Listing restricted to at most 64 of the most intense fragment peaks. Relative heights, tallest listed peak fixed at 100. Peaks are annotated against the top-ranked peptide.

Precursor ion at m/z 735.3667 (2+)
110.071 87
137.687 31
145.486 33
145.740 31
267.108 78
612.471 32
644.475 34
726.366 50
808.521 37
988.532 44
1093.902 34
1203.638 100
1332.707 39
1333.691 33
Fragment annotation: [(988.532, "y9"), (1203.638, "y11 +SQ"), (267.108, "b2 +HE"), (726.366, "prec-H2O^2"), (110.071, "immonium H")]
Best candidate: HESQTLEQVTAAR
Estimated confidence: 0.60

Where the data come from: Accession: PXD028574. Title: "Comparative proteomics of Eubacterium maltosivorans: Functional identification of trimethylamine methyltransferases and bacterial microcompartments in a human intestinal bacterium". Sample organism: Eubacterium maltosivorans. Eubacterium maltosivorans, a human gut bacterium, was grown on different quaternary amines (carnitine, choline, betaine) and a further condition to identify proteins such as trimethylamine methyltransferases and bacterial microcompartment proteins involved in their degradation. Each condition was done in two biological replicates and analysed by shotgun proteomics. Sample details: material: cells; medium: basal medium with 2.5 g/L peptone and 2.5 g/L yeast extract; treatment: carnitine; dose: 20 mM; time: late exponential phase. Proteins were digested with trypsin. Setup: Orbitrap Exploris 480, HCD.